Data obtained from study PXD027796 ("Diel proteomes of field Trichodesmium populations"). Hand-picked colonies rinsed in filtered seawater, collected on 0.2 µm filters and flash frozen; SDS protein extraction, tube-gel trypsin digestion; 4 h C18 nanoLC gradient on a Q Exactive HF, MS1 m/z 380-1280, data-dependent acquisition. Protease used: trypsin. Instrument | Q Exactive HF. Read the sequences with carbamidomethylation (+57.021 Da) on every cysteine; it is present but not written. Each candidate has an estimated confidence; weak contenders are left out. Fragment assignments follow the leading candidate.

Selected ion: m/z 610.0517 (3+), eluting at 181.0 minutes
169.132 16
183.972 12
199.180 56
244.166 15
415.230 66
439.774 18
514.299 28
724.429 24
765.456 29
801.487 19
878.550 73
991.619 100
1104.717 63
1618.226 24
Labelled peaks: {"244.166": "y2+ +PK", "415.230": "y5+ +GGG", "514.299": "y6+ +V", "724.429": "y8+ +IP", "801.487": "y16++", "765.456": "b7+", "878.550": "b8+ +L", "439.774": "b8++", "991.619": "b9+ +L", "1104.717": "b10+ +L", "199.180": "a2+"}
Best match: ILIGRPDLLLIPVGGGPK (90%)
Modified residues: none | Theoretical neutral mass: 1827.1346 Da | Precursor error: -0.7 ppm | Explained intensity: 90% | Bond coverage: 8 of 17 | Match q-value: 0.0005 | Neutral mass: 1827.133 Da | Order not fixed by the main ion series: I3-D7, I11-P12, P17-K18